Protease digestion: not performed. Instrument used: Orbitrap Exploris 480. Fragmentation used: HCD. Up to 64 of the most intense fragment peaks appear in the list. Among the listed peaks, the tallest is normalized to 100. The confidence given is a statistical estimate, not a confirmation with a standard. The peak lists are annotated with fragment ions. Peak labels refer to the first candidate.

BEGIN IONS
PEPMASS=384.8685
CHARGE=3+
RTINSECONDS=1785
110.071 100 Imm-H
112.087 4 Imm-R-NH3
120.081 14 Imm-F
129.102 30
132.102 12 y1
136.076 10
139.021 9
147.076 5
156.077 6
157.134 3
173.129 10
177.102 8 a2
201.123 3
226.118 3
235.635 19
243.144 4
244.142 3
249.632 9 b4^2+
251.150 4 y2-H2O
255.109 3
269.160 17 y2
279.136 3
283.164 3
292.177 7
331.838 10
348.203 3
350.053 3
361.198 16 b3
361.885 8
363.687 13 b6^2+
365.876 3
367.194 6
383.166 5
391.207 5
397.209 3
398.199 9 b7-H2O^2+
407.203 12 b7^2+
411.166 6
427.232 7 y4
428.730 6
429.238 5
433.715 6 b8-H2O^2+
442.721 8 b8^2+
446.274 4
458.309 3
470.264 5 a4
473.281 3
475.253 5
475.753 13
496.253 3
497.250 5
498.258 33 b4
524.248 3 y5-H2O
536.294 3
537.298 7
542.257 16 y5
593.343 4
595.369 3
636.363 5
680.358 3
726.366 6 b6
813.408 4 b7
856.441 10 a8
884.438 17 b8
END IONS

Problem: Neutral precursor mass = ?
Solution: From (m/z − 1.00728) × 3 we get 1151.584 Da.

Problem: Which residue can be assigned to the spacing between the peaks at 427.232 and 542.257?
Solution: The observed gap, 115.025, agrees with the residue mass of aspartate (D), 115.027.

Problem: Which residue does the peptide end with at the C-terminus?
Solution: Residue: leucine or isoleucine (L/I).

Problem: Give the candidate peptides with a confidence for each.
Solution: GFRHIDSAHL - 0.99

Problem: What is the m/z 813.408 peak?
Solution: m/z 813.408 is assigned as b7, that is, the first 7 residues (GFRHIDS), charge 1+.

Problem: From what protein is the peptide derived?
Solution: Aldo-keto reductase family 1 member C1 (AKR1C1, Q04828, Homo sapiens), residues 45 to 54; number of other genes with the same peptide: 1.